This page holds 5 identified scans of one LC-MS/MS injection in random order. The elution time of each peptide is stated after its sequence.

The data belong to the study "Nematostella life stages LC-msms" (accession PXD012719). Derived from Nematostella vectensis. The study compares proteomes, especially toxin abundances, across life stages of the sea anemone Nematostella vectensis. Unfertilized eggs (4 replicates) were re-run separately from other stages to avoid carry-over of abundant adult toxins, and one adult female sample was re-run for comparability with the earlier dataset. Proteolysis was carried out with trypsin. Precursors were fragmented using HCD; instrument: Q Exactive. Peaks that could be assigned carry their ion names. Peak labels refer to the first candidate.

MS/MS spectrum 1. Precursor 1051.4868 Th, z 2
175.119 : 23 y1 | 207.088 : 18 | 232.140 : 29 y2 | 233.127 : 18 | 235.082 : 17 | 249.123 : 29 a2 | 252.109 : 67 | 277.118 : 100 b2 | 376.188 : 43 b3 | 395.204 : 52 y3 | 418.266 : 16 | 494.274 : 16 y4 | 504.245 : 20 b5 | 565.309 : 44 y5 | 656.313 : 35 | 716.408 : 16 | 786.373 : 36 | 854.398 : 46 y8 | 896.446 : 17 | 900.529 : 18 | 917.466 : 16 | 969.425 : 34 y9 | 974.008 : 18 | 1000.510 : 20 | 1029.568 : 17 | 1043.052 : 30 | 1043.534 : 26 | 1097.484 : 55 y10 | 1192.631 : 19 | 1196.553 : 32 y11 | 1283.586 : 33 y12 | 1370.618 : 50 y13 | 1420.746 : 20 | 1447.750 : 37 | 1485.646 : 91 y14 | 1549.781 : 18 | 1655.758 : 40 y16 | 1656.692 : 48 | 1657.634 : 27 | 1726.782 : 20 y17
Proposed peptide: FEVAGIDSSVQDSSDAVYGR 99%
Recorded at 95.8 min

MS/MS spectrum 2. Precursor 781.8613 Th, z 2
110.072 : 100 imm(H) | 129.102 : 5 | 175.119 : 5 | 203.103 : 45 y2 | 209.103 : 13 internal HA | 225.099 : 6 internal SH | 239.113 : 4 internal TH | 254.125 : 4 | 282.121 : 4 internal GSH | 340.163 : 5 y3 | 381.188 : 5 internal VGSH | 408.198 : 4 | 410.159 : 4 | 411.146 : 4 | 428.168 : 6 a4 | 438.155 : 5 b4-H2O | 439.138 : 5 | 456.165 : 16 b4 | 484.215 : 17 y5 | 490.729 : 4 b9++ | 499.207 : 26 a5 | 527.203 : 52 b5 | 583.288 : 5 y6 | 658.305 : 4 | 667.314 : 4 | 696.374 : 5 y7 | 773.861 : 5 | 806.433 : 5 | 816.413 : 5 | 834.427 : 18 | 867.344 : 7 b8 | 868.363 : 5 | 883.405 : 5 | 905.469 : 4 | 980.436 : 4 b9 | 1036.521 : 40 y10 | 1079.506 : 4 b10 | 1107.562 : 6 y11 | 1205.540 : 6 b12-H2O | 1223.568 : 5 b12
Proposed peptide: C[Carbamidomethyl]GTHAPGWIVGSHPS 99%
Recorded at 56.0 min

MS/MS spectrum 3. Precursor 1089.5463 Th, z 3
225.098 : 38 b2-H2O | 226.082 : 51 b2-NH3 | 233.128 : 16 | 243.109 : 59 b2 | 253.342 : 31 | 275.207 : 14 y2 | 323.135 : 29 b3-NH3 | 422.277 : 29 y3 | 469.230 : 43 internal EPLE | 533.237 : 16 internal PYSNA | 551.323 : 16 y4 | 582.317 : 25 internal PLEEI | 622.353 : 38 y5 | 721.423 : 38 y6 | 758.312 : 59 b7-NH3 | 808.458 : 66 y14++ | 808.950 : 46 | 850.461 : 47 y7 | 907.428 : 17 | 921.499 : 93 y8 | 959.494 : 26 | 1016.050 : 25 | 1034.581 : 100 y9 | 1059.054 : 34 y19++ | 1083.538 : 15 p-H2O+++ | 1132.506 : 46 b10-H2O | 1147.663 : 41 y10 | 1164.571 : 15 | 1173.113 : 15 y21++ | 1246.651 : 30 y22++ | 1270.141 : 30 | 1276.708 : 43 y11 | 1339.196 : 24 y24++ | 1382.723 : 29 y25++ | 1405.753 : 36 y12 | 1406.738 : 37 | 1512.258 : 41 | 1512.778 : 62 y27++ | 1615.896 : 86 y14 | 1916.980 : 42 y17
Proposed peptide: QNPYSNAFN[Deamidated]LSLGDEPLEEIIAEVAEFKK 90%
Recorded at 155.9 min

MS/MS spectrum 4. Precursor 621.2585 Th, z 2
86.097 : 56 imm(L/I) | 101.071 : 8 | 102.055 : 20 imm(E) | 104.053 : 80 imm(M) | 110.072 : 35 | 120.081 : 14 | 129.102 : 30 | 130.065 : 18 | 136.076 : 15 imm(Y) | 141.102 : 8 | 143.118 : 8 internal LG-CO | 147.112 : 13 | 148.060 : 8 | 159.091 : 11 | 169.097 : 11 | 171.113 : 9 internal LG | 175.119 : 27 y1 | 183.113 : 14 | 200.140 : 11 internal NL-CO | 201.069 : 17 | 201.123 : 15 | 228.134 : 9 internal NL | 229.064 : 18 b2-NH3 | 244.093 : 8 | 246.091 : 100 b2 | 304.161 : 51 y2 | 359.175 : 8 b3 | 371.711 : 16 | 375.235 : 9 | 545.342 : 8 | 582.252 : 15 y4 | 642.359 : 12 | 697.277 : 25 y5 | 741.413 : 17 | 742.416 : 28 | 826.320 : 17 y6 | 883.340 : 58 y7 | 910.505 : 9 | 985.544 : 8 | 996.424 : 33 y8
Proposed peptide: MNLGEDYDER 99%
Recorded at 59.4 min

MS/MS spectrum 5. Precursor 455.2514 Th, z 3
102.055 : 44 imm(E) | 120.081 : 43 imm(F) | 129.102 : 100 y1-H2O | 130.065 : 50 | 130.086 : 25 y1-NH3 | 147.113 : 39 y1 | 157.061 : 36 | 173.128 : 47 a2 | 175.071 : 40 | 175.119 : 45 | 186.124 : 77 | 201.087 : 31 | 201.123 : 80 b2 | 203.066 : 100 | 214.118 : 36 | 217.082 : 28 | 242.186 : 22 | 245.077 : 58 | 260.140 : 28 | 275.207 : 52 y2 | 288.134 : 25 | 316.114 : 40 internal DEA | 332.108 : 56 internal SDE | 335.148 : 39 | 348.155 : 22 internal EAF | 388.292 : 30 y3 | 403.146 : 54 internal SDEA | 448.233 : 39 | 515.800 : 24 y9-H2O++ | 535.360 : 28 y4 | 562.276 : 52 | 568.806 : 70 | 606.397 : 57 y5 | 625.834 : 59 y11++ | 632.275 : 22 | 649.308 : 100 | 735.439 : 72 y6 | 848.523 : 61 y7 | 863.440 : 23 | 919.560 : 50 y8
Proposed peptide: ISDEALEAFLKK 99%
Recorded at 91.6 min